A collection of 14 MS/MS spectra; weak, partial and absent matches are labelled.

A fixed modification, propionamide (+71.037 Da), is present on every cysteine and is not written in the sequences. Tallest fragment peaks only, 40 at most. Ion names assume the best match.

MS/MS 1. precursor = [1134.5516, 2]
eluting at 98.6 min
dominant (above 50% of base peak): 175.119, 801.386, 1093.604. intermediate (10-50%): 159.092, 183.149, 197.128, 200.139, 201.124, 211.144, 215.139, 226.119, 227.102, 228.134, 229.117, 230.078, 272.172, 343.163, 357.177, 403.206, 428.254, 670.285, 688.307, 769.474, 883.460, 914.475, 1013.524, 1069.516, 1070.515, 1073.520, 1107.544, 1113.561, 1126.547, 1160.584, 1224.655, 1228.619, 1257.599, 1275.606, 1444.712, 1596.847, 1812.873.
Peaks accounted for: -
Call: no confident match

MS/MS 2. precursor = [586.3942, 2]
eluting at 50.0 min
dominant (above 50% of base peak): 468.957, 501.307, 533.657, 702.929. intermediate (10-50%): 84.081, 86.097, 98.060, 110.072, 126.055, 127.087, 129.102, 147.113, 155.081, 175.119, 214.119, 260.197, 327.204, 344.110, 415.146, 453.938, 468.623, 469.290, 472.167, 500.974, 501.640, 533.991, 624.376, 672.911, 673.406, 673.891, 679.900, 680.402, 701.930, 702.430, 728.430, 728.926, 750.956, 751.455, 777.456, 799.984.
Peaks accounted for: -
Call: no peptide assigned

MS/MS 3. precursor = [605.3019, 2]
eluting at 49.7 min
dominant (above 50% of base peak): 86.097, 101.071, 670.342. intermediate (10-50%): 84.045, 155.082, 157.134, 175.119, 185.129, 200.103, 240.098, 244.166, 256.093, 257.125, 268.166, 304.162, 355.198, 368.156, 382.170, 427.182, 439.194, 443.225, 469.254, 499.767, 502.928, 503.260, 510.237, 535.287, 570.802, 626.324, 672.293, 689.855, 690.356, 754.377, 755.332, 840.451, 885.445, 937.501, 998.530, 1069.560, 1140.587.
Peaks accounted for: -
Call: no peptide assigned

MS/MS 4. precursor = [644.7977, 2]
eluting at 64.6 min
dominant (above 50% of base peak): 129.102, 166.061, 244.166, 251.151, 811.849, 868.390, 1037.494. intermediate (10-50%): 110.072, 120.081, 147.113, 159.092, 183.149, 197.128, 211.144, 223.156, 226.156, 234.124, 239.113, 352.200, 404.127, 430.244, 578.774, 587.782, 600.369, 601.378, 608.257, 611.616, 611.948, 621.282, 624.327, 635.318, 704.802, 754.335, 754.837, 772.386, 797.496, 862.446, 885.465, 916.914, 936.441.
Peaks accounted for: -
Call: no reliable match

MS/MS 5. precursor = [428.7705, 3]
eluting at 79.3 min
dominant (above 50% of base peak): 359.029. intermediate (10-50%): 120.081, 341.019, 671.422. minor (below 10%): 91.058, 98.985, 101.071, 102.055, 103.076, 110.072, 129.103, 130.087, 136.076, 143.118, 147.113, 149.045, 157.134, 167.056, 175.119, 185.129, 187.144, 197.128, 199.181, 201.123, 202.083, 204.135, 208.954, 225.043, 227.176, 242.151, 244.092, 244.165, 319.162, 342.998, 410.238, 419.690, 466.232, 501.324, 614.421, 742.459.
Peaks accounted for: -
Call: unknown

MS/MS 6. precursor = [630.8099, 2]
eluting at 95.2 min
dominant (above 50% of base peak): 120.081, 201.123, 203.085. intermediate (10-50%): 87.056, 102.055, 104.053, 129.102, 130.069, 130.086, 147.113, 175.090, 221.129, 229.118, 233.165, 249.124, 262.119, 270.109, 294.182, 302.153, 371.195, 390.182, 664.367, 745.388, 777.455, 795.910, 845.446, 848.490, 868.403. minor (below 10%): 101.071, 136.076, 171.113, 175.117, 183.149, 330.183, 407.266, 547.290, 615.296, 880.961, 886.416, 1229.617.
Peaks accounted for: imm(Q) at 101.071; imm(M) at 104.053; y1-H2O at 129.102; y1-NH3 at 130.086; y1 at 147.113; a2 at 201.123; b2 at 229.118; b8-H2O at 868.403; b8 at 886.416
Call: LDAQGRCAPMK
Confidence: 40%

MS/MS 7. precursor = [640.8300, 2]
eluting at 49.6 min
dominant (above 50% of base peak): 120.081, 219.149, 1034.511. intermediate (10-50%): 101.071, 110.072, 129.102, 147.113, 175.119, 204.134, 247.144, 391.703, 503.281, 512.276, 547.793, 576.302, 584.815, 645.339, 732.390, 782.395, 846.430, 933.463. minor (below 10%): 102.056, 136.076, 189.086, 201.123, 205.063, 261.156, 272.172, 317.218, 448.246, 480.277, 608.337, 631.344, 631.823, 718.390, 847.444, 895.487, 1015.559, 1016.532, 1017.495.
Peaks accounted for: -
Call: no reliable match

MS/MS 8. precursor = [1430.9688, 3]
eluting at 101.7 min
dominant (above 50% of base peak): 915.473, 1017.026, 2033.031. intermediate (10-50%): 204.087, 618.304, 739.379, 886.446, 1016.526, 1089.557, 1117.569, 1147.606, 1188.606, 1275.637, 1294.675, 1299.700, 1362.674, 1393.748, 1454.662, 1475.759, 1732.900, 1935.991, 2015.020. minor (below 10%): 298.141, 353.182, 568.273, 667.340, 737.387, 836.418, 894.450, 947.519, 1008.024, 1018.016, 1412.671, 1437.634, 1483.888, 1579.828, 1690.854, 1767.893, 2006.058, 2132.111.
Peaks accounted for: -
Call: none found

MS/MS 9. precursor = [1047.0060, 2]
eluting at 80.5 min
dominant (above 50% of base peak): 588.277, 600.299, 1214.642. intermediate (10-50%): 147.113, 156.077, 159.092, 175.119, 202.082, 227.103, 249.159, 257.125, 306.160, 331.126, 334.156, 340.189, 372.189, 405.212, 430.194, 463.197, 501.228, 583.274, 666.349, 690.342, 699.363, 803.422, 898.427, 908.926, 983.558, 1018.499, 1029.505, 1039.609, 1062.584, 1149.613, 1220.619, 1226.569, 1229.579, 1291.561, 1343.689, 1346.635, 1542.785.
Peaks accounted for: -
Call: unknown

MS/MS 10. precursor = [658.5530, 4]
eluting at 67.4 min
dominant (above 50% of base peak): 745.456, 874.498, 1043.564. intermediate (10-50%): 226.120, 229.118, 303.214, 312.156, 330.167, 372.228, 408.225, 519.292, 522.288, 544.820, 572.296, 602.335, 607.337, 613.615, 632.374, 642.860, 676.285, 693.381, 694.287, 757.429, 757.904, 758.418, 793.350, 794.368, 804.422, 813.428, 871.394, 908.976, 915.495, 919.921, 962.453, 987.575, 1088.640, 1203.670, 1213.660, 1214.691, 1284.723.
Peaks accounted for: -
Call: unknown

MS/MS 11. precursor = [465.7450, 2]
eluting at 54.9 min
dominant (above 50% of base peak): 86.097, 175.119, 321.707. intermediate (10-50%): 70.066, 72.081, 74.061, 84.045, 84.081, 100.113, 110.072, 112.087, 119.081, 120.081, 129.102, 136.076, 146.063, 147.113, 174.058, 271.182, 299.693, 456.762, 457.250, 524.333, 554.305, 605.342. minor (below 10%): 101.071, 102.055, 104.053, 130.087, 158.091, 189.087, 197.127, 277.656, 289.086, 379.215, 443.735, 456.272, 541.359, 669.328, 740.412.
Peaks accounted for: imm(P) at 70.066; imm(R-NH3) at 112.087; y1-NH3 at 158.091; y1 at 175.119; b7 at 669.328
Call: SPSPGSRSR
Confidence: 40%
Other contenders: RRPGSSDR (5%)

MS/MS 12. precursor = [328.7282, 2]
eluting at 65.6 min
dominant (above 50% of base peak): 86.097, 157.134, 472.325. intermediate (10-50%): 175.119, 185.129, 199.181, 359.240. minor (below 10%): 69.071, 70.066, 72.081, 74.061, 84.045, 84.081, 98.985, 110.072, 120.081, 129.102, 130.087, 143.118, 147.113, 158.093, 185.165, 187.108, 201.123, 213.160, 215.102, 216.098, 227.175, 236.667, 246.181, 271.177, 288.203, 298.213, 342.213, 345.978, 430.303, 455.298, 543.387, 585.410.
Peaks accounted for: -
Call: unidentified

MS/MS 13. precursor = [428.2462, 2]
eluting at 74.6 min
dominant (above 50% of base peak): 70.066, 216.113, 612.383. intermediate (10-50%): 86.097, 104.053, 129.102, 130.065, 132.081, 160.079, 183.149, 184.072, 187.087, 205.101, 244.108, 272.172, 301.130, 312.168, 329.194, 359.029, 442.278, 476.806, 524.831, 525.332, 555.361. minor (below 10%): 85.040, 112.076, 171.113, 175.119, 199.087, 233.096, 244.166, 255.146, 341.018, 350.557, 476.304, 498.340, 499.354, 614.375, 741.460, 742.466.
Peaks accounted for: imm(P) at 70.066; imm(L/I) at 86.097; int. GL at 171.113; y1 at 175.119; a2 at 216.113; b2 at 244.108; y2-NH3 at 255.146; y2 at 272.172; b3 at 301.130; y3-NH3 at 312.168; y3 at 329.194; y4 at 442.278; y5 at 555.361; y6 at 612.383
Call: GWGLLGPR
Confidence: 95%
Molecular formula: C40H62N12O9; Intensity explained: 54%

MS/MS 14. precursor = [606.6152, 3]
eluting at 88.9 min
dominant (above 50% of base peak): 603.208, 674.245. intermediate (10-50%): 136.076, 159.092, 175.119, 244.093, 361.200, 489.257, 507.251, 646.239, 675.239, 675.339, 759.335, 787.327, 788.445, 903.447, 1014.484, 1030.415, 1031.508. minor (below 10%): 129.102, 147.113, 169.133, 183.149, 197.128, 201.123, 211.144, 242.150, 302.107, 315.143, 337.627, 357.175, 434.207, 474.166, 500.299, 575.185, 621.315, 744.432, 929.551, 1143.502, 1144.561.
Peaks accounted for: y1-H2O at 129.102; y1 at 147.113; b7²⁺ at 434.207; y4 at 489.257; y6 at 675.339; b8 at 1014.484; b9 at 1143.502
Call: STM(ox)DFIRFEGEVENK
Confidence: 25%
Other contenders: DQREEELGEYYMKK (5%)

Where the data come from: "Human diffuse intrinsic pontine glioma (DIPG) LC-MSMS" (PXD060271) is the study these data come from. Sampled organism(s): Homo sapiens. The study examines how H3.3K27M oncohistones drive CREB5/ID1 expression to sustain stem-like states in diffuse intrinsic pontine glioma (DIPG) cells, and how CREB5 works with the chromatin remodeler BRG1. This dataset is an anti-Flag immunoprecipitation mass spectrometry experiment in DIPG cells, comparing a Flag-tagged bait with an empty vector control. Protease for the digest: trypsin. Note that the data were acquired on Q Exactive HF with HCD fragmentation.